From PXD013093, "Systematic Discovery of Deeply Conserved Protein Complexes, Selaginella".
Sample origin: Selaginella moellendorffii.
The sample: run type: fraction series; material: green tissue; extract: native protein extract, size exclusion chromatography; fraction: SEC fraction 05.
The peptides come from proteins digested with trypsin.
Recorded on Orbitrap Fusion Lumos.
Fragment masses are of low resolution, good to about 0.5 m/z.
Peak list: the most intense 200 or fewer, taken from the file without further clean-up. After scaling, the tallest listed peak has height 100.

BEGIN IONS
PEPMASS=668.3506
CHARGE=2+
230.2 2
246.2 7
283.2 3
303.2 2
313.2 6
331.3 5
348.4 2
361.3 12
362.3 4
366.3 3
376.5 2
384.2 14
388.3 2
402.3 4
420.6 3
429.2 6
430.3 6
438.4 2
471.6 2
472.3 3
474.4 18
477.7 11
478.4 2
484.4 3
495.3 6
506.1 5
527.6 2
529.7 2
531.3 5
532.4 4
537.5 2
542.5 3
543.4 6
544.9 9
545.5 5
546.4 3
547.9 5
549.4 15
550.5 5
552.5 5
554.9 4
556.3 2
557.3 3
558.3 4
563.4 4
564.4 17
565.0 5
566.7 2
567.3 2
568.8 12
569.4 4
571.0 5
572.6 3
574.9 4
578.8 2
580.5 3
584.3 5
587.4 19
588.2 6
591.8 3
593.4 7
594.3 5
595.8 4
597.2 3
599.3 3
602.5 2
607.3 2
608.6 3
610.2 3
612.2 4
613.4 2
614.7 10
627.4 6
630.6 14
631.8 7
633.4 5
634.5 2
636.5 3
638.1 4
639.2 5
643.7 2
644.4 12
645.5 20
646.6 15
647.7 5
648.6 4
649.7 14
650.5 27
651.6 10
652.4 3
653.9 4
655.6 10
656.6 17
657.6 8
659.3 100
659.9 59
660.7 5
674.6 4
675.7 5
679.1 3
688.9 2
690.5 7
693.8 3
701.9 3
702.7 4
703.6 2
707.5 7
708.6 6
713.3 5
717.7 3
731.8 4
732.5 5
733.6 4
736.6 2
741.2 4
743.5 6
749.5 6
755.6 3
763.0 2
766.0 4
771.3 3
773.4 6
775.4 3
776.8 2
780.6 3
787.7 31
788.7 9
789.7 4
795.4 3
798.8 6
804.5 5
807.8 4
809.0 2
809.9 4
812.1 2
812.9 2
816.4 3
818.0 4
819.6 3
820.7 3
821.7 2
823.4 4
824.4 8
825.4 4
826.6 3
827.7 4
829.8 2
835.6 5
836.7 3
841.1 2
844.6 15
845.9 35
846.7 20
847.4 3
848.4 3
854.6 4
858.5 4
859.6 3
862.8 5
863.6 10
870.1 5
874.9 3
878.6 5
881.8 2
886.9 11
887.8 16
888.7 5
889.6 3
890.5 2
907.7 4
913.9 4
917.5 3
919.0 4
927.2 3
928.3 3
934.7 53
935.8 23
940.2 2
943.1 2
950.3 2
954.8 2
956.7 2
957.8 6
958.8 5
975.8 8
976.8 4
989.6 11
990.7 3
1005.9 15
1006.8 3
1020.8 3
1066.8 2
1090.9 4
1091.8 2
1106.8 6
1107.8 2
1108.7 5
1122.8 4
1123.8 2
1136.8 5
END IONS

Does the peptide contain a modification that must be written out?
No, none.

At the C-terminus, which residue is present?
That is arginine (R).

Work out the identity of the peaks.
b2 = 230.2, y2 = 246.2, a3 = 303.2, b3-H2O = 313.2, b3 = 331.3, y3 = 361.3, y3 isotope = 362.3, b4-H2O = 384.2, b4 = 402.3, y4 = 474.4, b5 = 549.4, b5 isotope = 550.5, y5 = 587.4, y5 isotope = 588.2, b6-H2O = 644.4, b6-NH3 = 645.5, precursor-H2O++ = 659.3, b7 = 749.5, y7 = 787.7, y7 isotope = 788.7, b8-H2O = 844.6, y8 = 934.7, y8 isotope = 935.8

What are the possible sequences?
DNTAFLSILDAR
Conf.: 0.99